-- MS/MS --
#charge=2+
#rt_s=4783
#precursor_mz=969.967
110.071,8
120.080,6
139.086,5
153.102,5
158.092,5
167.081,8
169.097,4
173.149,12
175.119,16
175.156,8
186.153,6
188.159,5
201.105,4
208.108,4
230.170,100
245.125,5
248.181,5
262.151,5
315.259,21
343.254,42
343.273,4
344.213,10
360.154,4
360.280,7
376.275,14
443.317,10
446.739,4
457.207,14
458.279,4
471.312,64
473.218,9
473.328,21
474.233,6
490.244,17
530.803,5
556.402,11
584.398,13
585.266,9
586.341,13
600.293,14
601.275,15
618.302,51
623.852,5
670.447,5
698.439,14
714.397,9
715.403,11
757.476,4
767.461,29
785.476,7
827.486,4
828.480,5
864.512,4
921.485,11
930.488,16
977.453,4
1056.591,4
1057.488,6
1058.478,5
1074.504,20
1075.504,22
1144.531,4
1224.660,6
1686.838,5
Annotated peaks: 175.119 [y1]; 262.151 [y2]; 490.244 [y4]; 618.302 [y5]; 977.453 [y8]; 1074.504 [y9]; 343.254 [b1]; 471.312 [b2]; 584.398 [b3]; 698.439 [b4]; 158.092 [y1-NH3]; 245.125 [y2-NH3]; 473.218 [y4-NH3]; 600.293 [y5-H2O]; 601.275 [y5-NH3]; 767.461 [b5-H3PO4]; 864.512 [b6-H3PO4]; 315.259 [a1]; 443.317 [a2]; 556.402 [a3]; 670.447 [a4]; 360.154 [PFD internal]; 457.207 [PPFD internal]; 585.266 [PPFDQ internal]; 120.080 [imm(F)]; 230.170 [cleaved tag]; 1075.504 [y9 13C]
Leading candidate: (tmt)-LQINS(ph)PPFDQPMSR
Estimated confidence: almost certain
Modified residues: a TMT 6/10/11-plex tag on the N-terminus and phosphorylation on S5
Molecular formula: C79[13C]4H133N21[15N]O27PS
Calculated mass: 1937.9273 Da
Explained intensity: 67%
Bond coverage: 10 of 13
From protein: Cyclin-dependent kinase 17 (CDK17, Q00537)
Position in protein: 161-174

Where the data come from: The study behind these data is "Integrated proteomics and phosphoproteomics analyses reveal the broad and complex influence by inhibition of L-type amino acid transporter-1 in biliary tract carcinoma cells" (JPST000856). The sample derives from Homo sapiens. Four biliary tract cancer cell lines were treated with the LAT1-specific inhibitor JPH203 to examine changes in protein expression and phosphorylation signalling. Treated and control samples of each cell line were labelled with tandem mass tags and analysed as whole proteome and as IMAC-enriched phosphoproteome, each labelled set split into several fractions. Recorded for this sample: strain: HuCCT1; material: biliary tract cancer cells; extract: IMAC phosphopeptide enrichment. The digest was prepared with trypsin. Data were collected on Q Exactive.